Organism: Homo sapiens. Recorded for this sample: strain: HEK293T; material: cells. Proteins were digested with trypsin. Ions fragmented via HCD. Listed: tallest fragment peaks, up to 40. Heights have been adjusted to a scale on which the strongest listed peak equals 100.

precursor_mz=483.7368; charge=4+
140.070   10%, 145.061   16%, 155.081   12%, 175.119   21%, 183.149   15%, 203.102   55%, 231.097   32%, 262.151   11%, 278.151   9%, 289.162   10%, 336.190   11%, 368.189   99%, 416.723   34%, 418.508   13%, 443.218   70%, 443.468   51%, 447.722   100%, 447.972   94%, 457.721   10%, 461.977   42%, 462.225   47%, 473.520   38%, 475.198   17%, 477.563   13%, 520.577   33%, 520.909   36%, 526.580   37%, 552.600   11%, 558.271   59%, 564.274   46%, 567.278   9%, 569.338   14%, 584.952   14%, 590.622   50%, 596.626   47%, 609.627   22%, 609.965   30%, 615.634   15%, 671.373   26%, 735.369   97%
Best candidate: SGPLEESERDRREESR
Assignment confidence: very likely, 90%
Calculated mass: 1930.9093 Da | Precursor error: +4.5 ppm | Species: Homo sapiens | Neutral mass: 1930.918 Da | Order taken from the database: E5-D10, R11-E14
Labelled peaks:
- y1, 175.119
- y2, 262.151
- y6^2, 416.723
- y6^3, 278.151
- y12^3, 526.580
- y13^3, 564.274
- y14^3, 596.626
- y14^4, 447.722
- y15^3, 615.634
- y15^4, 461.977
- b2, 145.061
- y14^4+i, 447.972
- y15^4+i, 462.225